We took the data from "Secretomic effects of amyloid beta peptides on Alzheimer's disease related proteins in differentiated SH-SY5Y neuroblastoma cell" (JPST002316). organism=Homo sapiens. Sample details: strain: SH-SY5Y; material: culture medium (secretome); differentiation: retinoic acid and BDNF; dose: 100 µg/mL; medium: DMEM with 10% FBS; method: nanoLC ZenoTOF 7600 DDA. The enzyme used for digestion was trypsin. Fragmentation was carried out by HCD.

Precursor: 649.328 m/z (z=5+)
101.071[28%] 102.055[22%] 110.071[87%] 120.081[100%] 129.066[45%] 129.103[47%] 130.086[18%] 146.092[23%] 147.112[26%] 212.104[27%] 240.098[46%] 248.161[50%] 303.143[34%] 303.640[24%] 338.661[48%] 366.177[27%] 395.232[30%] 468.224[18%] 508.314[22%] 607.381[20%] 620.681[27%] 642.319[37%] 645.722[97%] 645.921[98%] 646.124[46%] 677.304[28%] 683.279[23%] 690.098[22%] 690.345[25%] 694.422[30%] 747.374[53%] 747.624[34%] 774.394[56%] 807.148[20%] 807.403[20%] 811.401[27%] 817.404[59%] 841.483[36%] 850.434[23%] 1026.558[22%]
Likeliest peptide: QQTQHAVEGDC(pam)DIHVLKQDGQFSVLFTK (unlikely, 30%)
What each peak is:
101.07 a1
102.06 imm E
110.07 imm H
120.08 imm F
129.10 y1-H2O
130.09 y1-NH3
147.11 y1
240.10 b2-NH3
248.16 y2
303.14 b5-H2O++
303.64 b5-NH3++
338.66 b6-H2O++
366.18 DIH internal
395.23 y3
468.22 b4-H2O
508.31 y4
607.38 y5
620.68 y16+++
645.72 prec-H2O^5
645.92 prec-NH3^5
646.12 prec-NH3^5 M+1
677.30 b6-NH3
683.28 b12-H2O++
694.42 y6
774.39 y20+++
811.40 prec++++
817.40 y21+++
841.48 y7
850.43 y22+++
1026.56 y9